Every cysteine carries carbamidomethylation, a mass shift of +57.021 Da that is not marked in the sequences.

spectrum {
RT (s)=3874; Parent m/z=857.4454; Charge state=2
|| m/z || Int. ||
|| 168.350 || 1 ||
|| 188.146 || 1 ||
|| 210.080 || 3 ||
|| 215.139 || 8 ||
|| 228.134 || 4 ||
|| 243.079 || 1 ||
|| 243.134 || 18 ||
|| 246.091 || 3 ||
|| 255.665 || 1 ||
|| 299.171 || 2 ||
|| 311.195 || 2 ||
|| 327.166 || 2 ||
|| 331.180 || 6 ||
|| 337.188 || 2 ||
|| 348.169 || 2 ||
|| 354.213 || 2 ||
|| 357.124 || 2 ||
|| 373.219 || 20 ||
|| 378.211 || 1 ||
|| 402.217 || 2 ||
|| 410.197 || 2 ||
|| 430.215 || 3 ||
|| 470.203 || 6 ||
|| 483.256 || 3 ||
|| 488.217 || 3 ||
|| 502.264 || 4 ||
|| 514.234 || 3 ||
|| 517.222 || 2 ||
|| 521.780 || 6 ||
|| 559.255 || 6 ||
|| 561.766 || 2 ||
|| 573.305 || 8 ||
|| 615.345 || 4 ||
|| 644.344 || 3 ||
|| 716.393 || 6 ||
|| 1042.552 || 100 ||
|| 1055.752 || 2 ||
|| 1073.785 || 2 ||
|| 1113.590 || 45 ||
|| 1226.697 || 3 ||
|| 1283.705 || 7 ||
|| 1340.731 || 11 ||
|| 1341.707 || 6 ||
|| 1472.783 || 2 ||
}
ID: LEMGGLAPTQTLEPTR
ID confidence: 99%
Chemical formula: C73H124N20O25S
Calculated monoisotopic mass: 1712.8767 Da
Source protein: Glutamate receptor ionotropic, delta-1 (GRID1, Q9ULK0)
Location: 903-918
Species: Homo sapiens
Neutral mass: 1712.876 Da
Identified fragments: 215.139 -> a2, 228.134 -> int. GGL, 243.134 -> b2, 246.091 -> int. MGG, 299.171 -> int. GGLA, 327.166 -> int. PTQ, 373.219 -> y3, 470.203 -> b5-H2O, 488.217 -> b5, 502.264 -> y4, 521.780 -> y9²⁺, 615.345 -> y5, 716.393 -> y6, 1042.552 -> y9, 1113.590 -> y10, 1283.705 -> y12

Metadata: The specimen is from Homo sapiens. Fragmentation | HCD.